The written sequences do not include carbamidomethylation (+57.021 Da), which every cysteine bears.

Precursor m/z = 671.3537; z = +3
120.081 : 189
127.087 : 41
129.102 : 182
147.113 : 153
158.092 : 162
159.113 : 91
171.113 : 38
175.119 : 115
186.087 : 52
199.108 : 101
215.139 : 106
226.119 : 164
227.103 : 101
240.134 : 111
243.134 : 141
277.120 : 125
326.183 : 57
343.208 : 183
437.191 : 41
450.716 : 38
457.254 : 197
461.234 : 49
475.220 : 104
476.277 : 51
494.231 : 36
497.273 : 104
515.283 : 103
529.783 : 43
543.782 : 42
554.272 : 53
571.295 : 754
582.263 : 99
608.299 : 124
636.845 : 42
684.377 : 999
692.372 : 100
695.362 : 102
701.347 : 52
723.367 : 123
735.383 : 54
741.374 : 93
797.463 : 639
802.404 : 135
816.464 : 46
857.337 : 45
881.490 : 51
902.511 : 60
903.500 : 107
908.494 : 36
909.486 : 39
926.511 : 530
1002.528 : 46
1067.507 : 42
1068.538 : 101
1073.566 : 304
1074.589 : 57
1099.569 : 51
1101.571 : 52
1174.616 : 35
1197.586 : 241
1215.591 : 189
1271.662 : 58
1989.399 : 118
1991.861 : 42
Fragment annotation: y1 = 175.119, y3 = 343.208, y4 = 457.254, y5 = 571.295, y6 = 684.377, y7 = 797.463, y8 = 926.511, y9 = 1073.566, y10 = 1174.616, y11 = 1271.662, b4 = 515.283, b6 = 741.374, b9++ = 543.782, b10 = 1215.591, b10++ = 608.299, y1-NH3 = 158.092, y3-NH3 = 326.183, y5-NH3 = 554.272, y8-H2O = 908.494, y8-NH3 = 909.486, b2-H2O = 240.134, b4-H2O = 497.273, b6-H2O = 723.367, b8-H2O++ = 461.234, b9-H2O = 1068.538, b10-H2O = 1197.586, int(PT-CO) = 171.113, int(PT) = 199.108, int(EI-CO) = 215.139, int(EP) = 227.103, int(EI) = 243.134, int(FE) = 277.120, int(EPTF) = 475.220, imm(F) = 120.081
Suggested sequence: EKKEPEPTFEILNNPAR
Match confidence: very strong
Formula: C89H142N24O29
Monoisotopic mass: 2011.0375 Da
Precursor error: +0.9 ppm
Matched intensity: 74%
From protein: 26S proteasome non-ATPase regulatory subunit 1 (LOC118267453, A0A2H1W0Q6)
Location: 916-932
Species: Spodoptera frugiperda

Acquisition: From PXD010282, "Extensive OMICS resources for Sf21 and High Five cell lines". Species in the dataset: Spodoptera frugiperda and Trichoplusia ni. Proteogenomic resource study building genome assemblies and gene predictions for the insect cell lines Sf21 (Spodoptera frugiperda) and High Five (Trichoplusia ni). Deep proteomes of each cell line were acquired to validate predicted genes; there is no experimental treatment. The sample: strain: High Five; material: cells; extract: tryptic peptides, high pH reversed-phase prefractionated; method: MaxQuant Andromeda peak list, HCD FTMS. Proteolysis: trypsin. The peak lists were processed by MaxQuant, which moves fragments of known charge to their 1+ m/z.